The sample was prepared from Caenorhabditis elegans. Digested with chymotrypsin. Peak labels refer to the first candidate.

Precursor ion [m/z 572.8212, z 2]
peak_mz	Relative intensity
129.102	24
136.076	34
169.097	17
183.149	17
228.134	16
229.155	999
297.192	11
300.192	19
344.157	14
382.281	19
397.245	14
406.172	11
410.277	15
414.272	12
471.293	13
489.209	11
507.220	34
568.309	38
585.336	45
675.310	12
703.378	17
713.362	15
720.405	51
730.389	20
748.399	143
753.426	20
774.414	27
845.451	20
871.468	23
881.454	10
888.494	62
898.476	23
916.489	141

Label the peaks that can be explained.
229.155 [y2 +PL], 300.192 [y3 +A], 397.245 [y4 +P], 414.272 [b4], 471.293 [b5 +G], 585.336 [b6 +N], 748.399 [b7 +Y], 845.451 [b8 +P], 916.489 [b9 +A], 568.309 [b6-NH3], 730.389 [b7-H2O], 898.476 [b9-H2O], 720.405 [a7], 888.494 [a9], 169.097 [PA internal], 344.157 [TAGN internal], 406.172 [AGNY internal], 136.076 [immonium Y]

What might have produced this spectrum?
1) KLTAGNYPAPL (firm)

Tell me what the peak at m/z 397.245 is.
The peak at m/z 397.245 is the ion y4, which here means the last 4 residues (PAPL), charge 1+.

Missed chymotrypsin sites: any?
1 skipped, after L2.

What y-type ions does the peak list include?
y2, y3 and y4.

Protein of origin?
Trifunctional enzyme subunit alpha, mitochondrial (ech-1.2, Q9GYT0), residues 311 to 321.